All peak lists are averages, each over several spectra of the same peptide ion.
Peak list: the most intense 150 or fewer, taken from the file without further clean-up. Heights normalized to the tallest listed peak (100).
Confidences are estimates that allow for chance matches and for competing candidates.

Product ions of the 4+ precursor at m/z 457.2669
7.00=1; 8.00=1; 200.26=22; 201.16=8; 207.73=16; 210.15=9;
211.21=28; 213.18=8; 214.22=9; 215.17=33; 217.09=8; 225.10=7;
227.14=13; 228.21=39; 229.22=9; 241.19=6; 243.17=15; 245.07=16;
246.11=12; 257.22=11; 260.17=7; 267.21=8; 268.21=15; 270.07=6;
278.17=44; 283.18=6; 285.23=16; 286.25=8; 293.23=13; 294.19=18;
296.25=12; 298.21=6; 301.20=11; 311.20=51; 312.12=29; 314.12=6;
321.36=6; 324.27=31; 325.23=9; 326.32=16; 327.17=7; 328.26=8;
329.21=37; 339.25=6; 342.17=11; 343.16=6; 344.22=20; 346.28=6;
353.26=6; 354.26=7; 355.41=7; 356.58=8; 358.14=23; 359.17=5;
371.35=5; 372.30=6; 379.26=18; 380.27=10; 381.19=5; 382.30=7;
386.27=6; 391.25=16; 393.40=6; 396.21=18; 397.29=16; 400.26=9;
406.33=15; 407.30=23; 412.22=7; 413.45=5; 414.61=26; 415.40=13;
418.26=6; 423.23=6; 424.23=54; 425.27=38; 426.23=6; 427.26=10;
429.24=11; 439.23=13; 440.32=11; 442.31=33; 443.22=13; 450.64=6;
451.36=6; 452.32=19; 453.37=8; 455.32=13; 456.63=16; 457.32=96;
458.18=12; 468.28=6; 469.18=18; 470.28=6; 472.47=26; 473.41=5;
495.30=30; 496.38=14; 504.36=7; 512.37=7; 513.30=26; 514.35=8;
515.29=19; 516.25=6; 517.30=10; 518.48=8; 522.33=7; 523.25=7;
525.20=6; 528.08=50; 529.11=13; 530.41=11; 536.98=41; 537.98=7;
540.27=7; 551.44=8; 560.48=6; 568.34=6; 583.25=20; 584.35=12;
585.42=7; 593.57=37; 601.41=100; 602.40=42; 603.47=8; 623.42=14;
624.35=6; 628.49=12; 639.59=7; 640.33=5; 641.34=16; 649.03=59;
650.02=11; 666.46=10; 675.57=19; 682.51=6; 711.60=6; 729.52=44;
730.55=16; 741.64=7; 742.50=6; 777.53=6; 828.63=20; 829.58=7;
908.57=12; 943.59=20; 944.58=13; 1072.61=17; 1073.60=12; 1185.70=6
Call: QVTIAQLEDVKPLLMK (confidence 0.99)
Modifications: none | Chemical formula: C82H144N20O24S | Calculated mass: 1825.0383 Da | Explained intensity: 36% | Protein: High-affinity zinc uptake system protein ZnuA (znuA, P39172) | Species: Escherichia coli
Peak annotations: y(2) 278.17 | y(3) 391.25 | y(4) 504.36 | y(5) 601.41 | y(6) 729.52 | y(7) 828.63 | y(8) 943.59 | y(8) 2+ 472.47 | y(9) 1072.61 | y(9) 2+ 536.98 | y(10) 1185.70 | y(10) 2+ 593.57 | b(2) 228.21 | b(3) 329.21 | b(5) 513.30 | b(6) 641.34 | y(2)-H2O 260.17 | b(2)-H2O 210.15 | b(3)-H2O 311.20 | b(4)-H2O 424.23 | b(5)-H2O 495.30 | b(6)-H2O 623.42 | a(2) 200.26 | a(3) or y(5) 2+ 301.20 | b(4) or b(8) 2+ 442.31 | b(5) isotope 514.35 | y(5) isotope 602.40 | y(6) isotope 730.55 | y(7) isotope 829.58 | y(8) isotope 944.58 | y(9) isotope 1073.60

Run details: The material is from Escherichia coli. Precursors were fragmented using HCD. Expect fragment mass errors of up to 0.5 m/z.